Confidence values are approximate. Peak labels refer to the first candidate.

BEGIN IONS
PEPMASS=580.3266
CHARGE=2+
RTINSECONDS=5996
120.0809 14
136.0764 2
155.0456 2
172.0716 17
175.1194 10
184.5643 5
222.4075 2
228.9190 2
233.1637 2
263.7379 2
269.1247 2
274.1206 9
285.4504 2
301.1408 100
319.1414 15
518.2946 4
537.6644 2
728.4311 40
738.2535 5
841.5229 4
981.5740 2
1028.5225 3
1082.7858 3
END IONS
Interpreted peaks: {"120.0809": "F immonium", "155.0456": "b2-NH3", "172.0716": "b2", "175.1194": "y1", "319.1414": "b3", "518.2946": "y4", "728.4311": "y6", "841.5229": "y7"}
Peptide candidates:
- GNFLPITLER	0.99
Modified residues: none; Theoretical neutral mass: 1158.6397 Da; Precursor neutral mass: 1158.639 Da; Order taken from the database: G1-N2, P5-I6, T7-E9

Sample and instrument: The sample comes from Cercospora armoraciae. The digesting enzyme was trypsin. MS used: Orbitrap Fusion Lumos.